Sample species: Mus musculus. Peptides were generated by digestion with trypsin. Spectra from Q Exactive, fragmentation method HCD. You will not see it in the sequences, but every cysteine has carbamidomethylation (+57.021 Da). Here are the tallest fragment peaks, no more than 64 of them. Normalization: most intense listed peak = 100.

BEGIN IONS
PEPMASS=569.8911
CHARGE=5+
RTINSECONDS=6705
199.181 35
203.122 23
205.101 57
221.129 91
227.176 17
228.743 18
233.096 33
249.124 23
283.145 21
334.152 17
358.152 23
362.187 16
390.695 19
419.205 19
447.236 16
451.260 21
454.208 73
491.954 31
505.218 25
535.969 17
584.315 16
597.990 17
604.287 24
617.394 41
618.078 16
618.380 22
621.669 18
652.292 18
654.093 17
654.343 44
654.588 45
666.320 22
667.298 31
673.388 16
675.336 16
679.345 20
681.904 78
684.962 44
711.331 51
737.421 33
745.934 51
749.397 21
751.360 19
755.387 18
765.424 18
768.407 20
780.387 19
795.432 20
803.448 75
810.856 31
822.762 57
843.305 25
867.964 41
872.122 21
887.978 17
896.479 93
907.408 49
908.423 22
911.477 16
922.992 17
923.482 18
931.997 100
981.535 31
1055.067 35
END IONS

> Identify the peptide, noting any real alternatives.
MTFYGHFVAGEDQESIRPLIRHNK (0.99)

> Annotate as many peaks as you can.
932.00 = y16²⁺, 896.48 = y15²⁺, 221.13 = TF-CO internal, 681.90 = y11²⁺, 803.45 = y13²⁺, 205.10 = a2, 822.76 = y21³⁺, 745.93 = y12²⁺, 867.96 = y14²⁺, 617.39 = PLIRH internal, 199.18 = LI-CO internal, 1055.07 = y18²⁺, 233.10 = b2, 737.42 = y12-NH3²⁺, 981.54 = y17²⁺, 505.22 = FYGH internal, 358.15 = YGH internal, 249.12 = TF internal, 749.40 = y19³⁺, 768.41 = y20³⁺, 621.67 = y16³⁺, 923.48 = y16-NH3²⁺, 922.99 = y16-H2O²⁺, 535.97 = y13³⁺, 227.18 = LI internal, 597.99 = y15³⁺, 673.39 = y11-NH3²⁺

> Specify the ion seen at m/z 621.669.
m/z 621.669 is labelled y16³⁺, which refers to the last 16 residues (AGEDQESIRPLIRHNK), charge 3+.

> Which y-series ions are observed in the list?
y11, y12, y13, y14, y15, y16, y17, y18, y19, y20 and y21.

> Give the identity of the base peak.
At m/z 931.997 the ion is y16²⁺, which denotes the last 16 residues (AGEDQESIRPLIRHNK), charge 2+.

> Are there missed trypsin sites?
Count: 1. Location: after R21.